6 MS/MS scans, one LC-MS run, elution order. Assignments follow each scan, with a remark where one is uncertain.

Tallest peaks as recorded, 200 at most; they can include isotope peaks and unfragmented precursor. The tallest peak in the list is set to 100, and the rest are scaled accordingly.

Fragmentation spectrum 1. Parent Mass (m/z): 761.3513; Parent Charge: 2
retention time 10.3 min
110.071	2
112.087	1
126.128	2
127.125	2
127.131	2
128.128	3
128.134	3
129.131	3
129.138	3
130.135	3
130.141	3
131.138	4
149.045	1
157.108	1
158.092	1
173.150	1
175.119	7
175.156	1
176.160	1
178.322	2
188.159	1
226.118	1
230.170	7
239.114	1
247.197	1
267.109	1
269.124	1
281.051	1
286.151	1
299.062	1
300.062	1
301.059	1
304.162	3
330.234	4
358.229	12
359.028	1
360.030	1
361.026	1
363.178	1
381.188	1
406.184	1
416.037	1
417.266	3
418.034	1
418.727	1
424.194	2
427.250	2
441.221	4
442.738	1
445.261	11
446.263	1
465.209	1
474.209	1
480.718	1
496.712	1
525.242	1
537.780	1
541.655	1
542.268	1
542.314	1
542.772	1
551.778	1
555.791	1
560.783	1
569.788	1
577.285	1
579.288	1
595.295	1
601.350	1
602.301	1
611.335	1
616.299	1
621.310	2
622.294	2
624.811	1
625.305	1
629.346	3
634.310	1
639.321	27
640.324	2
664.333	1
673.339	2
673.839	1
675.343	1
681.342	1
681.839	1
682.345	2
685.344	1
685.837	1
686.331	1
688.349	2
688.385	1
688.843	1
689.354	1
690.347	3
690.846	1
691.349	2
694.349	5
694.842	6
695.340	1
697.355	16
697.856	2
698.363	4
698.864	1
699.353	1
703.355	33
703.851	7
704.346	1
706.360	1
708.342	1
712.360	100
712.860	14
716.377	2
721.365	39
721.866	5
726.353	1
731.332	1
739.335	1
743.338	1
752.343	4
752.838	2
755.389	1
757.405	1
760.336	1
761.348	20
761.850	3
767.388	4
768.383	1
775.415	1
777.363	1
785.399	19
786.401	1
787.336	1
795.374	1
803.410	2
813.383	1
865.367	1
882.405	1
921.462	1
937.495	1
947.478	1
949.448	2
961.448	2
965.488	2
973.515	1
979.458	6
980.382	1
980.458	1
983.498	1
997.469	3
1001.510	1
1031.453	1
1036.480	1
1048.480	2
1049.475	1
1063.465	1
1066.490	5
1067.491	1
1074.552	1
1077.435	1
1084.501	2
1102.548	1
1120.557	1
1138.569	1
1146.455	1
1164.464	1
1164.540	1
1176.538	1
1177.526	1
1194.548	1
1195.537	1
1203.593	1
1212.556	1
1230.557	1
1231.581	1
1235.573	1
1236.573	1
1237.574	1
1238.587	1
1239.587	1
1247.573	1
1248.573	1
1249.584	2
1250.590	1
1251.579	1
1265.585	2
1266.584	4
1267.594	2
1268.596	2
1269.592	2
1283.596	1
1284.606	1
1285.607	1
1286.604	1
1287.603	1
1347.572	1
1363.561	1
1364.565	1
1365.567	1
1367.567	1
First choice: (tmt)-QSPSSS(ph)PTHER
Match confidence: secure, 98%
Modifications: a TMT 6/10/11-plex tag on the N-terminus and phosphorylation on S6
Cleavages seen: 10 of 10
Organism: Mus musculus
Assigned peaks: 712.360 [precursor-H3PO4 2+]; 639.321 [y_5]; 761.348 [precursor 2+]; 785.399 [b_6-H3PO4]; 712.860 [precursor-H3PO4 2+ isotope]; 358.229 [b_1]; 445.261 [b_2]; 175.119 [y_1]; 230.170 [whole tag]; 979.458 [y_9-H3PO4]; 1066.490 [y_10-H3PO4]; 131.138 [reporter]; 330.234 [a_1]; 752.343 [precursor-H2O 2+]; 441.221 [y_3]; 761.850 [precursor 2+ isotope]; 130.141 [reporter]; 129.138 [reporter]; 128.134 [reporter]; 128.128 [reporter]; 129.131 [reporter]; 629.346 [b_4]; 304.162 [y_2]; 130.135 [reporter]; 417.266 [a_2]; 621.310 [y_5-H2O]; 127.131 [reporter]; 126.128 [reporter]; 716.377 [b_5]; 127.125 [reporter]; 110.071 [immonium H]; 427.250 [b_2-H2O]; 752.838 [precursor-H2O 2+ isotope]; 640.324 [y_5 isotope]; 424.194 [y_3-NH3]; 622.294 [y_5-NH3]; 708.342 [y_6-H3PO4]; 1077.435 [y_9]; 625.305 [b_10-H3PO4 2+]; 983.498 [b_8-H3PO4]; 786.401 [b_6-H3PO4 isotope]; 1063.465 [b_8-H2O]; 699.353 [b_5-NH3]; 1067.491 [y_10-H3PO4 isotope]; 267.109 [internal HE]; 601.350 [a_4]; 560.783 [b_9-H3PO4 2+]; 688.385 [a_5]; 980.458 [y_9-H3PO4 isotope]; 795.374 [y_7-H3PO4]; 286.151 [y_2-H2O]; 112.087 [immonium R-NH3]; 1120.557 [b_9-H3PO4]; 465.209 [internal PTHE]; 882.405 [y_8-H3PO4]; 157.108 [y_1-H2O]; 611.335 [b_4-H2O]; 542.314 [b_3]; 865.367 [b_6-H2O]; 1164.464 [y_10]; 542.268 [y_4]; 158.092 [y_1-NH3]; 446.263 [b_2 isotope]; 239.114 [internal TH]; 1347.572 [b_10]; 1146.455 [y_10-H2O]; 980.382 [y_8]; 525.242 [y_4-NH3]

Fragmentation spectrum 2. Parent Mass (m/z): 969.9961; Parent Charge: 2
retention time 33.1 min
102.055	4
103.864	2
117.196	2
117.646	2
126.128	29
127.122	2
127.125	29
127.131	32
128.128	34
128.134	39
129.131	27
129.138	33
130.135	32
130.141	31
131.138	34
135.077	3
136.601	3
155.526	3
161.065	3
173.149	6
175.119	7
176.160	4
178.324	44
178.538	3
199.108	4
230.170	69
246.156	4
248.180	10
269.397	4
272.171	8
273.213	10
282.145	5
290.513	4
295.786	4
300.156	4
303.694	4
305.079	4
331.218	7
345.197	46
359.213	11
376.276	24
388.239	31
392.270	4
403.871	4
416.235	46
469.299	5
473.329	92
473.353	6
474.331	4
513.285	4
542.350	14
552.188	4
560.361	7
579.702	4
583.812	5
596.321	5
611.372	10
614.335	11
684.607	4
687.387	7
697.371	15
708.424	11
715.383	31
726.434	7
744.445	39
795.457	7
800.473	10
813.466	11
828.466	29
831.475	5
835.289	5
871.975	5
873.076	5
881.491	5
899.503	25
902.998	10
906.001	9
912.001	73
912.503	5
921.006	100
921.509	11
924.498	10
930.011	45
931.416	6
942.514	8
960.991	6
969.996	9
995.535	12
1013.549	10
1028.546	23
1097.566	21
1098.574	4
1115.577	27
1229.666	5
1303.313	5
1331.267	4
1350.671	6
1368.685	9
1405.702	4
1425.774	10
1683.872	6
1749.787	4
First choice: (tmt)-DAPTTLAES(ph)PSSPK(tmt)
Match confidence: probable, 95%
Modifications: a TMT 6/10/11-plex tag on the N-terminus, phosphorylation on S9 and a TMT 6/10/11-plex tag on K14
Cleavages seen: 12 of 13
Organism: Mus musculus
Assigned peaks: 921.006 [precursor-H3PO4 2+]; 473.329 [y_2]; 230.170 [whole tag]; 345.197 [b_1]; 416.235 [b_2]; 128.134 [reporter]; 744.445 [y_5]; 128.128 [reporter]; 131.138 [reporter]; 129.138 [reporter]; 130.135 [reporter]; 127.131 [reporter]; 388.239 [a_2]; 715.383 [b_5]; 130.141 [reporter]; 126.128 [reporter]; 828.466 [b_6]; 127.125 [reporter]; 129.131 [reporter]; 899.503 [b_7]; 376.276 [y_1]; 1028.546 [b_8]; 1097.566 [b_9-H3PO4]; 697.371 [b_5-H2O]; 542.350 [y_3-H2O]; 614.335 [b_4]; 921.509 [precursor-H3PO4 2+ isotope]; 813.466 [y_6-H3PO4]; 1425.774 [y_12-H3PO4]; 1013.549 [y_8-H3PO4]; 800.473 [a_6]; 969.996 [precursor 2+]; 1368.685 [b_12-H3PO4]; 942.514 [y_7-H3PO4]; 726.434 [y_5-H2O]; 560.361 [y_3]; 687.387 [a_5]; 960.991 [precursor-H2O 2+]; 881.491 [b_7-H2O]; 596.321 [b_4-H2O]; 282.145 [internal PTT-H2O]; 1098.574 [b_9-H3PO4 isotope]; 474.331 [y_2 isotope]; 513.285 [b_3]; 300.156 [internal PTT]; 199.108 [internal PT]; 102.055 [immonium E]; 127.122 [reporter]

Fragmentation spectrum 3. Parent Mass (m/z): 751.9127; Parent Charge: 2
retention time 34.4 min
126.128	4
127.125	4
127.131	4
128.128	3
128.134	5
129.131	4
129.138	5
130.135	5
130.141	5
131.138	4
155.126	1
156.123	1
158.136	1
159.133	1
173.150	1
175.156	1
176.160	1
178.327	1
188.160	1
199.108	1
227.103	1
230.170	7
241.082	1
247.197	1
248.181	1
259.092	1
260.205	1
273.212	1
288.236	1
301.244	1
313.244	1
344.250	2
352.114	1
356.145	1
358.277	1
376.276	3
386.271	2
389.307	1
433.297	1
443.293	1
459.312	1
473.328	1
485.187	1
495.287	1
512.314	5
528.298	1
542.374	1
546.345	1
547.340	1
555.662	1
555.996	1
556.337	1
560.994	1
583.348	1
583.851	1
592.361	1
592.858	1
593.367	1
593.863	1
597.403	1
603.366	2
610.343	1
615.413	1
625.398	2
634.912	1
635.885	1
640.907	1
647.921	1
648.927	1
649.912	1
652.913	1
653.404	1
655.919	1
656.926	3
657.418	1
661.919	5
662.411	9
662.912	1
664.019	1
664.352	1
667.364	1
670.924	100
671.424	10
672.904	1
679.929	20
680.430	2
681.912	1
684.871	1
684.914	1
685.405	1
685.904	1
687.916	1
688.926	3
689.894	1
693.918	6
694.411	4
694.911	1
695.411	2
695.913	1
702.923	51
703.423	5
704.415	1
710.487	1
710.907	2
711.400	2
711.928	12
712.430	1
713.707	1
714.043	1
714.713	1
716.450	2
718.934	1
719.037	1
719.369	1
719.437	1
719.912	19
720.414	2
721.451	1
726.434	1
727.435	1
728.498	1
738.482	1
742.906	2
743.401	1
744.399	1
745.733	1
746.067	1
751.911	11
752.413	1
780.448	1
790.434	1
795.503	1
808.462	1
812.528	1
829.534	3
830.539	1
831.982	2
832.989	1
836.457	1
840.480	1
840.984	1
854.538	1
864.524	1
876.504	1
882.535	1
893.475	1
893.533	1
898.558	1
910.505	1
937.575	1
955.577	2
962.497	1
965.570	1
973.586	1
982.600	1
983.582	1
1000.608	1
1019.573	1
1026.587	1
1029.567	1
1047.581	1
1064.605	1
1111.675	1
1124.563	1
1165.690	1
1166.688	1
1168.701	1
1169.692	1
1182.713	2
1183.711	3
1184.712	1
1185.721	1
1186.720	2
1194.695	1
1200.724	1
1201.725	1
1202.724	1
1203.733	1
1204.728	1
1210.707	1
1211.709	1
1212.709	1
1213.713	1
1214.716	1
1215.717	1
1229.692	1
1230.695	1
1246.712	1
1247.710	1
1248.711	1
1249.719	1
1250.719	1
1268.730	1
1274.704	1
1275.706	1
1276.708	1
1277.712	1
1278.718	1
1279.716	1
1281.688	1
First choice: (tmt)-RGS(ph)LLGSM(ox)K(tmt)
Match confidence: secure, 99%
Modifications: a TMT 6/10/11-plex tag on the N-terminus, phosphorylation on S3, oxidation on M8 and a TMT 6/10/11-plex tag on K9
Cleavages seen: 7 of 8
Organism: Mus musculus
Assigned peaks: 702.923 [precursor-H3PO4 2+]; 719.912 [precursor-CH4SO 2+]; 751.911 [precursor 2+]; 230.170 [whole tag]; 129.138 [reporter]; 703.423 [precursor-H3PO4 2+ isotope]; 128.134 [reporter]; 130.141 [reporter]; 512.314 [b_3-H3PO4]; 130.135 [reporter]; 127.131 [reporter]; 131.138 [reporter]; 129.131 [reporter]; 126.128 [reporter]; 127.125 [reporter]; 128.128 [reporter]; 829.534 [y_6-CH4SO]; 376.276 [y_1]; 603.366 [y_4-CH4SO]; 386.271 [b_1]; 742.906 [precursor-H2O 2+]; 625.398 [b_4-H3PO4]; 720.414 [precursor-CH4SO 2+ isotope]; 716.450 [y_5-CH4SO]; 893.533 [y_6]; 667.364 [y_4]; 752.413 [precursor 2+ isotope]; 836.457 [b_5]; 443.293 [b_2]; 780.448 [y_5]; 743.401 [precursor-H2O 2+ isotope]; 738.482 [b_5-H3PO4]; 459.312 [y_2-CH4SO]; 1019.573 [y_8-H3PO4]; 546.345 [y_3-CH4SO]; 808.462 [a_5]; 1029.567 [b_8-H3PO4]; 358.277 [a_1]; 830.539 [y_6-CH4SO isotope]; 882.535 [b_7-H3PO4]; 610.343 [y_3]; 795.503 [b_6-H3PO4]; 893.475 [b_6]; 962.497 [b_7-H2O]; 876.504 [y_6-NH3]

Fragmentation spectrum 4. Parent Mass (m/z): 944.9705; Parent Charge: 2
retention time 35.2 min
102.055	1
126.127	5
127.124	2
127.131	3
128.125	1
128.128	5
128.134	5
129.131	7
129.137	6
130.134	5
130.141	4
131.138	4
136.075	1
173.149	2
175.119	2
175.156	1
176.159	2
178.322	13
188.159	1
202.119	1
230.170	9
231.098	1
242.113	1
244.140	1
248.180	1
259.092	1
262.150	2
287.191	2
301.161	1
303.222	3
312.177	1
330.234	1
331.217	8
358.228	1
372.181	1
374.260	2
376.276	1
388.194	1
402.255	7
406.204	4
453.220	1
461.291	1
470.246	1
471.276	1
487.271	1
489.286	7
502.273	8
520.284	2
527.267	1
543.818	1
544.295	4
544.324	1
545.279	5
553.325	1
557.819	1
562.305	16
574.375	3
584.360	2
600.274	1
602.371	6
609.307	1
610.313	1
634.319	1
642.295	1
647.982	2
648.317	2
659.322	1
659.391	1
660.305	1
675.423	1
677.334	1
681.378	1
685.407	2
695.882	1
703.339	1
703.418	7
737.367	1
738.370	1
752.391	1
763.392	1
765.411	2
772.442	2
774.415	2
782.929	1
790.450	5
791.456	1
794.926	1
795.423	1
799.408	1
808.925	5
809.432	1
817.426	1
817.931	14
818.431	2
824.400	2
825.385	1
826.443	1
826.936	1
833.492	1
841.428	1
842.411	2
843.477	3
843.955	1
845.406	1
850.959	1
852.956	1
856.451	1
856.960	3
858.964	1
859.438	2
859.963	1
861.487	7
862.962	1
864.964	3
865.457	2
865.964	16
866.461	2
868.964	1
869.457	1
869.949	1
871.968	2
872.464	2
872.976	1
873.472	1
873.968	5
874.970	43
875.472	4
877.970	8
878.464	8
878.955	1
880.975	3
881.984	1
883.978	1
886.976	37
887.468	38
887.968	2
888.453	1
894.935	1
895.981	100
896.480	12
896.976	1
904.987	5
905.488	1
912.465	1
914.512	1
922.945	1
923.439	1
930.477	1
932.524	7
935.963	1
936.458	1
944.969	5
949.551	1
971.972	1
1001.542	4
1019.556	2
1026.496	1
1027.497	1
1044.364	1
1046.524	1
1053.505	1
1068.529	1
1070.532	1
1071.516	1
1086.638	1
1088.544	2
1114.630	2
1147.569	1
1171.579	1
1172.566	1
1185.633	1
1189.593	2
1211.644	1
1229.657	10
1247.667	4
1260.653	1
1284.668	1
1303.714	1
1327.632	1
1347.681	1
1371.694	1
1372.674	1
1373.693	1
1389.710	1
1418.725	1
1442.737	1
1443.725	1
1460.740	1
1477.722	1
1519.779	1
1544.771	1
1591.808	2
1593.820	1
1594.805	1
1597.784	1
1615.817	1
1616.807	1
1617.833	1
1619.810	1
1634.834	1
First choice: (tmt)-TASLTSAAS(ph)IDGSRSR
Match confidence: favoured, 80%
Runners-up: (tmt)-TASLTSAASIDGS(ph)RSR (outside chance, 15%)
These differ only in where the modification sits.
Organism: Mus musculus
Assigned peaks (top candidate): 895.981 [precursor-H3PO4 2+]; 562.305 [y_5]; 896.480 [precursor-H3PO4 2+ isotope]; 1229.657 [b_11-H3PO4]; 230.170 [whole tag]; 331.217 [b_1]; 489.286 [b_3]; 932.524 [b_8]; 402.255 [b_2]; 129.131 [reporter]; 703.418 [b_5]; 861.487 [b_7]; 129.137 [reporter]; 602.371 [b_4]; 545.279 [y_5-NH3]; 128.128 [reporter]; 130.134 [reporter]; 126.127 [reporter]; 944.969 [precursor 2+]; 808.925 [b_15-H3PO4 2+]; 790.450 [b_6]; 128.134 [reporter]; 131.138 [reporter]; 544.295 [y_5-H2O]; 1001.542 [b_9-H3PO4]; 130.141 [reporter]; 127.131 [reporter]; 843.477 [b_7-H2O]; 574.375 [a_4]; 303.222 [a_1]; 127.124 [reporter]; 374.260 [a_2]; 584.360 [b_4-H2O]; 175.119 [y_1]; 685.407 [b_5-H2O]; 772.442 [b_6-H2O]; 1189.593 [y_12-H3PO4]; 262.150 [y_2]; 1114.630 [b_10-H3PO4]; 1088.544 [y_11-H3PO4]; 859.438 [y_8-H3PO4]; 765.411 [b_14-H3PO4 2+]; 461.291 [a_3]; 935.963 [precursor-H2O 2+]; 1389.710 [y_14-H3PO4]; 388.194 [internal GSRS]; 936.458 [precursor-H2O 2+ isotope]; 833.492 [a_7]; 471.276 [b_3-H2O]; 930.477 [y_9-H3PO4]; 914.512 [b_8-H2O]; 659.322 [y_6-H2O]; 487.271 [y_4-H2O]; 809.432 [b_15-H3PO4 2+ isotope]; 1327.632 [b_11]; 244.140 [y_2-H2O]; 1460.740 [y_15-H3PO4]; 677.334 [y_6]; 301.161 [internal GSR]; 896.976 [precursor-H3PO4 2+ 2nd isotope]; 675.423 [a_5]; 660.305 [y_6-NH3]; 128.125 [reporter]; 791.456 [b_6 isotope]
Apparently also in the isolation window: (tmt)-YTDQSGEEEEDYESEEQLQHR, charge 3, m/z 944.08; its peaks: 312.177 [y_2]; 609.307 [b_3]; 681.378 [y_5]; 737.367 [b_4]; 824.400 [b_5]; 1026.496 [y_8]

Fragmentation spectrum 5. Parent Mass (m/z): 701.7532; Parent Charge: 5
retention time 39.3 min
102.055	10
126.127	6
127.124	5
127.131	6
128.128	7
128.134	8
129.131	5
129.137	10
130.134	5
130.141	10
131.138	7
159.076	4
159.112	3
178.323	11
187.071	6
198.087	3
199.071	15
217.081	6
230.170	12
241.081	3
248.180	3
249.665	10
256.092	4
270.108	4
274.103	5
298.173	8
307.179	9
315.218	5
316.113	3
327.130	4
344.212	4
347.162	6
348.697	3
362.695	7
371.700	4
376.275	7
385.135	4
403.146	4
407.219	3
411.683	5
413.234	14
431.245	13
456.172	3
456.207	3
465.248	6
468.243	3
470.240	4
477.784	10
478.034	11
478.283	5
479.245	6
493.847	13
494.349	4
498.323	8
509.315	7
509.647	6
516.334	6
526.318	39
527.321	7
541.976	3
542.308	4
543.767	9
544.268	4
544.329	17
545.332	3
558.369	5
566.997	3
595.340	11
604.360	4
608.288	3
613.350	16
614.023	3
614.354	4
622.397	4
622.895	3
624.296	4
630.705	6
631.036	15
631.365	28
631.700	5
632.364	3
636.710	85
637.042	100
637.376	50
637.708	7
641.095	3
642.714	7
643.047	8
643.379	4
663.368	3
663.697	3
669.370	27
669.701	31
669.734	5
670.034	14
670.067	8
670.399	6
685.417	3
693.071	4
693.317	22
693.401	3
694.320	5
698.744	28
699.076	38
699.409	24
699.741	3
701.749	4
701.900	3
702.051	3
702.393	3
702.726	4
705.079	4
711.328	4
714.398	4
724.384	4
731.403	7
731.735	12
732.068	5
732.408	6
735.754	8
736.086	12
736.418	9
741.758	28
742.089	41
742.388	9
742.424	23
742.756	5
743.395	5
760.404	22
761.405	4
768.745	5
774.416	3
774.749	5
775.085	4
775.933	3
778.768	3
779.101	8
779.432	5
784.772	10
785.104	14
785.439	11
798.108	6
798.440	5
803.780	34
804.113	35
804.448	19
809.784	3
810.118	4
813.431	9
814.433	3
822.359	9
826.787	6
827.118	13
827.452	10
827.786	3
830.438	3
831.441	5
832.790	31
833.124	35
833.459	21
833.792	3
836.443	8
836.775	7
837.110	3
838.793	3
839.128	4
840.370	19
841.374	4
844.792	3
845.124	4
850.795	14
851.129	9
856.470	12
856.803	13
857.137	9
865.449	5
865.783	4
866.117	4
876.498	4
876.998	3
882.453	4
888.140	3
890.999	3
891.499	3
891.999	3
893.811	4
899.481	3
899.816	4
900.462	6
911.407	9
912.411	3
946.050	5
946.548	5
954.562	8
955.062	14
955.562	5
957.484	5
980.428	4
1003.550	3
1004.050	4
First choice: (tmt)-GGS(ph)ISEASGEESVPLGDRGS(ph)QEK(tmt)PRK(tmt)
Match confidence: favoured, 80%
Runners-up: (tmt)-GGSIS(ph)EASGEESVPLGDRGS(ph)QEK(tmt)PRK(tmt) (outside chance, 10%); (tmt)-GGS(ph)ISEASGEES(ph)VPLGDRGSQEK(tmt)PRK(tmt) (outside chance, 10%)
These differ only in where the modification sits.
Organism: Mus musculus
Assigned peaks (top candidate): 526.318 [b_4-H3PO4]; 669.701 [y_13 3+ isotope]; 669.370 [y_13 3+]; 693.317 [b_5-H2O]; 840.370 [b_6]; 613.350 [b_5-H3PO4]; 670.034 [y_13 3+ 2nd isotope]; 955.062 [y_13-H3PO4 2+ isotope]; 413.234 [b_3-H3PO4]; 493.847 [y_4 2+]; 230.170 [whole tag]; 731.735 [y_15 3+ isotope]; 129.137 [reporter]; 102.055 [immonium E]; 130.141 [reporter]; 813.431 [b_7-H3PO4]; 911.407 [b_7]; 822.359 [b_6-H2O]; 742.388 [b_6-H3PO4]; 128.134 [reporter]; 954.562 [y_13-H3PO4 2+]; 836.443 [y_18 3+]; 836.775 [y_18 3+ isotope]; 731.403 [y_15 3+]; 131.138 [reporter]; 376.275 [y_1]; 128.128 [reporter]; 527.321 [b_4-H3PO4 isotope]; 900.462 [b_8-H3PO4]; 732.408 [y_15 3+ 3rd isotope]; 127.131 [reporter]; 126.127 [reporter]; 694.320 [b_5-H2O isotope]; 865.449 [y_19 3+]; 129.131 [reporter]; 732.068 [y_15 3+ 2nd isotope]; 774.749 [y_16 3+ isotope]; 127.124 [reporter]; 957.484 [b_9-H3PO4]; 130.134 [reporter]; 315.218 [y_3 2+]; 743.395 [b_6-H3PO4 isotope]; 558.369 [y_5 2+]; 955.562 [y_13-H3PO4 2+ 2nd isotope]; 274.103 [internal SGE]; 841.374 [b_6 isotope]; 775.085 [y_16 3+ 2nd isotope]; 624.296 [b_4]; 980.428 [b_8-H2O]; 866.117 [y_19 3+ 2nd isotope]; 1004.050 [y_13 2+ isotope]; 711.328 [b_5]; 622.397 [y_6 2+]; 614.354 [b_5-H3PO4 isotope]; 403.146 [internal SGEE]; 701.749 [precursor 5+]; 344.212 [b_2]; 542.308 [y_9 3+ isotope]; 256.092 [internal SGE-H2O]; 494.349 [y_4 2+ isotope]; 865.783 [y_19 3+ isotope]; 814.433 [b_7-H3PO4 isotope]; 1003.550 [y_13 2+]; 774.416 [y_16 3+]; 685.417 [y_8-H3PO4 2+]; 912.411 [b_7 isotope]; 622.895 [y_6 2+ isotope]; 837.110 [y_18 3+ 2nd isotope]; 541.976 [y_9 3+]; 316.113 [internal GEE]

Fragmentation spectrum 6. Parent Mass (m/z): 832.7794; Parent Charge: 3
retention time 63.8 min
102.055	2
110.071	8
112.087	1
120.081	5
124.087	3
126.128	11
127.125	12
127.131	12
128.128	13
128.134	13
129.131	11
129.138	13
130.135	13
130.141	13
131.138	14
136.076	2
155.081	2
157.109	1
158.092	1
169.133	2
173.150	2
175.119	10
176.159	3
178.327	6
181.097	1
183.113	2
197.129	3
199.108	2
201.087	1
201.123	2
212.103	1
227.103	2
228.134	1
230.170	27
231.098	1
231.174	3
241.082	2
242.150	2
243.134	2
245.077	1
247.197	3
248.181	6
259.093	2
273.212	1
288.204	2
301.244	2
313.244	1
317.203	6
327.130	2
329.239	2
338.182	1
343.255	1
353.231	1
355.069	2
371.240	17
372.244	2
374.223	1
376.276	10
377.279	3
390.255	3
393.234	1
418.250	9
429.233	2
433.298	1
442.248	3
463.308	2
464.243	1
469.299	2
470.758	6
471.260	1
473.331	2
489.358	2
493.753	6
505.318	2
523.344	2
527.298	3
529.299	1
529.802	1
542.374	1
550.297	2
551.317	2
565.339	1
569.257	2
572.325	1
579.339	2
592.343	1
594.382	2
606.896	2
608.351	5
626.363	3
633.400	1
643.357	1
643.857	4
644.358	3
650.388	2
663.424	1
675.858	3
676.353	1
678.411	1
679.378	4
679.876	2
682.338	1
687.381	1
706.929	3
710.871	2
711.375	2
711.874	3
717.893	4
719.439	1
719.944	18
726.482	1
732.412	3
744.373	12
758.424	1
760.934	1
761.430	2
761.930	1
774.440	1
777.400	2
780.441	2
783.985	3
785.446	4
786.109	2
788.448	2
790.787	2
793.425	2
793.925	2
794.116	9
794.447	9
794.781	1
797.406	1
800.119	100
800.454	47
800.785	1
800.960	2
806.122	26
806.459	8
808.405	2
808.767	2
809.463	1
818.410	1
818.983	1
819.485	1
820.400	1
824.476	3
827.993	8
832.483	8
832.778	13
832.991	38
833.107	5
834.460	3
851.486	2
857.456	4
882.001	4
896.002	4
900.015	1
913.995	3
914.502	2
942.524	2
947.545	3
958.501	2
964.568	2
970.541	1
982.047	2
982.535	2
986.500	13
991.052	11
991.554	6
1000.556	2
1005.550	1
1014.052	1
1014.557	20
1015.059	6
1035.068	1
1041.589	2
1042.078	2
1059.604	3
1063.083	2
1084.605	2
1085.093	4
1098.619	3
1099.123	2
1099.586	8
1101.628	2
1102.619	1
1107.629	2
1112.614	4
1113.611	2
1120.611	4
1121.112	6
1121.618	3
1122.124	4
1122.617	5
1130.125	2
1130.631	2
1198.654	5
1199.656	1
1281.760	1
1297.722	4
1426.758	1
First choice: (tmt)-STPGGDLELVVHLSRPGT(ph)PVR
Match confidence: probable, 90%
Runners-up: (tmt)-STPGGDLELVVHLS(ph)RPGTPVR (outside chance, 10%)
These differ only in where the modification sits.
Modifications: a TMT 6/10/11-plex tag on the N-terminus and phosphorylation on T18
Cleavages seen: 14 of 20
Assigned peaks (top candidate): 800.119 [precursor-H3PO4 3+]; 800.454 [precursor-H3PO4 3+ isotope]; 230.170 [whole tag]; 1014.557 [b_18-H3PO4 2+]; 371.240 [y_3]; 131.138 [reporter]; 128.134 [reporter]; 130.141 [reporter]; 129.138 [reporter]; 128.128 [reporter]; 832.778 [precursor 3+]; 130.135 [reporter]; 986.500 [b_8]; 127.125 [reporter]; 744.373 [b_6]; 127.131 [reporter]; 126.128 [reporter]; 129.131 [reporter]; 991.052 [y_19-H3PO4 2+]; 175.119 [y_1]; 418.250 [b_2]; 1099.586 [b_9]; 110.071 [immonium H]; 827.993 [y_15-H3PO4 2+]; 1015.059 [b_18-H3PO4 2+ isotope]; 991.554 [y_19-H3PO4 2+ isotope]; 317.203 [b_1]; 608.351 [y_6-H3PO4]; 1198.654 [b_10]; 833.107 [precursor 3+ isotope]; 857.456 [b_7]; 717.893 [b_12 2+]; 896.002 [b_15 2+]; 1297.722 [b_11]; 1112.614 [b_20-H3PO4 2+]; 706.929 [y_13-H3PO4 2+]; 390.255 [a_2]; 197.129 [internal PV]; 231.174 [whole tag isotope]; 1101.628 [y_10-H3PO4]; 199.108 [internal TP]; 1063.083 [b_19-H3PO4 2+]; 169.133 [internal PV-CO]; 650.388 [y_12-H3PO4 2+]; 851.486 [y_8-H3PO4]; 102.055 [immonium E]; 551.317 [y_10-H3PO4 2+]; 964.568 [y_9-H3PO4]; 372.244 [y_3 isotope]; 183.113 [internal LS-H2O]; 942.524 [y_18-H3PO4 2+]; 569.257 [internal PGGDLE]; 327.130 [internal PGGD]; 155.081 [internal PG]; 201.123 [internal LS]; 243.134 [internal LE]; 958.501 [a_8]; 181.097 [internal TP-H2O]; 1199.656 [b_10 isotope]; 800.785 [precursor-H3PO4 3+ 2nd isotope]; 157.109 [y_1-H2O]; 353.231 [y_3-H2O]; 158.092 [y_1-NH3]; 112.087 [immonium R-NH3]; 774.440 [b_13 2+]; 212.103 [internal PGG]; 338.182 [internal HLS]; 572.325 [b_4]

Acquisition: Sample species: Mus musculus. Sample details: strain: C57BL/6J; material: quadriceps muscle; extract: TiO2 phosphopeptide enrichment (acetyl-lysine flow-through); sex: male; mixed groups: young, aged, aged + Corylin, pooled reference. The protease used was trypsin. Analysis was carried out on Orbitrap Fusion Lumos.